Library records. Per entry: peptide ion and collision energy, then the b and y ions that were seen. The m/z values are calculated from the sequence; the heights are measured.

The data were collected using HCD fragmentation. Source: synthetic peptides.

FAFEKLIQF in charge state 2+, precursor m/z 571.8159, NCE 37
166.086	781	y(1)
219.113	999	b(2)
294.145	244	y(2)
366.181	161	b(3)
407.229	73	y(3)
495.224	192	b(4)
623.319	150	b(5)
648.408	273	y(5)
736.403	533	b(6)
777.451	119	y(6)
849.487	150	b(7)
924.519	170	y(7)
995.556	64	y(8)

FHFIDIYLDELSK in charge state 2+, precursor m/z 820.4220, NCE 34
147.113	47	y(1)
234.145	135	y(2)
285.135	999	b(2)
347.229	67	y(3)
432.203	425	b(3)
476.271	104	y(4)
545.287	27	b(4)
591.298	88	y(5)
660.314	77	b(5)
704.383	76	y(6)
746.888	57	y(12)^2
773.398	68	b(6)
867.446	102	y(7)
936.461	42	b(7)
980.530	62	y(8)
1049.546	16	b(8)
1095.557	100	y(9)
1164.572	22	b(9)
1208.641	129	y(10)
1293.615	20	b(10)
1355.709	173	y(11)
1406.699	4	b(11)

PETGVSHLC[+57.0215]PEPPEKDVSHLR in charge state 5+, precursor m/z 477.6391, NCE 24
175.119	36	y(1)
213.135	33	y(3)^2
227.103	293	b(2)
256.651	21	y(4)^2
285.500	9	y(7)^3
288.203	48	y(2)
306.185	102	y(5)^2
328.150	35	b(3)
354.669	78	b(7)^2
360.865	30	y(9)^3
363.698	17	y(6)^2
393.216	999	y(10)^3
411.211	53	b(8)^2
425.262	46	y(3)
427.746	47	y(7)^2
468.581	123	y(12)^3
484.240	23	b(5)
491.227	603	b(9)^2
512.294	51	y(4)
521.924	109	y(13)^3
539.753	45	b(10)^2
540.793	632	y(9)^2
559.619	23	y(14)^3
571.272	19	b(6)
589.320	638	y(10)^2
591.942	75	b(16)^3
604.274	399	b(11)^2
634.316	55	y(16)^3
652.801	15	b(12)^2
667.339	32	y(17)^3
686.346	79	y(18)^3
702.367	90	y(12)^2
708.331	23	b(7)
726.389	24	y(6)
782.383	12	y(13)^2
821.415	12	b(8)
981.446	43	b(9)

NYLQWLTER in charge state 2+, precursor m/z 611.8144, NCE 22
175.119	63	y(1)
278.114	785	b(2)
304.162	83	y(2)
391.198	661	b(3)
405.209	361	y(3)
416.719	36	y(6)^2
473.261	129	y(7)^2
518.293	306	y(4)
519.256	167	b(4)
554.793	121	y(8)^2
704.373	750	y(5)
818.420	94	b(6)
832.431	954	y(6)
919.467	21	b(7)
945.515	999	y(7)
1048.510	6	b(8)
1108.579	14	y(8)

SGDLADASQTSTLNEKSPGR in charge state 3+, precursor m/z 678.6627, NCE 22
145.061	60	b(2)
260.088	276	b(3)
329.193	48	y(3)
373.172	144	b(4)
416.225	61	y(4)
444.209	208	b(5)
559.236	67	b(6)
595.312	73	y(11)^2
659.341	135	y(12)^2
702.857	310	y(13)^2
738.376	282	y(14)^2
787.406	68	y(7)
795.890	882	y(15)^2
831.408	999	y(16)^2
887.950	127	y(17)^2
945.464	92	y(18)^2

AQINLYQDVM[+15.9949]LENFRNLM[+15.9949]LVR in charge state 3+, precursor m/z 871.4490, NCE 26
175.119	42	y(1)
200.103	999	b(2)
313.187	179	b(3)
387.271	7	y(3)
427.230	160	b(4)
540.314	173	b(5)
589.827	46	y(9)^2
654.348	25	y(10)^2
703.377	52	b(6)
710.890	28	y(11)^2
784.408	82	y(12)^2
831.436	13	b(7)
833.942	123	y(13)^2
891.456	239	y(14)^2
946.463	35	b(8)
955.485	512	y(15)^2
1037.016	859	y(16)^2
1045.531	13	b(9)
1093.558	280	y(17)^2
1150.580	613	y(18)^2
1207.122	402	y(19)^2

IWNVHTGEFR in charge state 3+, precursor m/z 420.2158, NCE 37
175.119	364	y(1)
300.171	56	b(2)
322.187	973	y(2)
373.683	302	y(6)^2
414.214	100	b(3)
423.217	31	y(7)^2
451.230	41	y(3)
480.238	35	y(8)^2
508.251	487	y(4)
542.764	10	b(9)^2
573.278	18	y(9)^2
609.299	999	y(5)
746.358	617	y(6)
845.426	177	y(7)
959.469	103	y(8)

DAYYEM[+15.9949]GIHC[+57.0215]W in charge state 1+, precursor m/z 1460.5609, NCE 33
350.135	164	b(3)
365.128	322	y(2)
502.187	999	y(3)
513.198	65	b(4)
615.271	78	y(4)
642.241	82	b(5)
672.292	183	y(5)
789.276	28	b(6)
819.328	80	y(6)
846.297	82	b(7)
948.370	30	y(7)
959.382	41	b(8)
1096.440	86	b(9)
1111.434	22	y(8)
1256.471	32	b(10)
1274.497	32	y(9)

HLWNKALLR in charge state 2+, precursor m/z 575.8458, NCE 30
175.119	133	y(1)
251.150	625	b(2)
288.203	12	y(2)
401.287	15	y(3)
437.230	50	b(3)
450.774	26	y(7)^2
472.324	68	y(4)
507.316	183	y(8)^2
551.273	16	b(4)
600.419	43	y(5)
714.462	231	y(6)
900.541	999	y(7)
1013.625	235	y(8)

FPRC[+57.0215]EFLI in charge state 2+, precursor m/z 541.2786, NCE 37
132.102	290	y(1)
245.186	94	y(2)
345.655	156	b(5)^2
401.230	47	b(3)
690.303	999	b(5)
837.371	576	b(6)
934.482	93	y(7)
950.455	110	b(7)

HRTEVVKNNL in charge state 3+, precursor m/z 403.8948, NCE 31
132.102	158	y(1)
147.587	159	b(2)^2
262.632	646	b(4)^2
294.167	62	b(2)
312.167	689	b(5)^2
361.701	627	b(6)^2
425.748	206	b(7)^2
482.770	581	b(8)^2
488.283	80	y(4)
524.258	526	b(4)
539.791	94	b(9)^2
623.326	999	b(5)
722.394	902	b(6)
850.489	192	b(7)

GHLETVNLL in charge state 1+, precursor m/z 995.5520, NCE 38
195.088	999	b(2)
308.172	545	b(3)
437.214	195	b(4)
538.262	75	b(5)

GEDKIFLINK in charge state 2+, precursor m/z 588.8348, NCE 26
147.113	312	y(1)
187.071	175	b(2)
261.156	949	y(2)
302.098	94	b(3)
374.240	383	y(3)
374.242	383	y(6)^2
402.219	23	b(7)^2
430.193	199	b(4)
438.289	261	y(7)^2
487.324	252	y(4)
495.803	999	y(8)^2
543.277	560	b(5)
560.324	69	y(9)^2
634.392	907	y(5)
690.346	252	b(6)
747.476	691	y(6)
803.430	519	b(7)
875.571	128	y(7)
916.514	632	b(8)
990.598	207	y(8)
1030.557	151	b(9)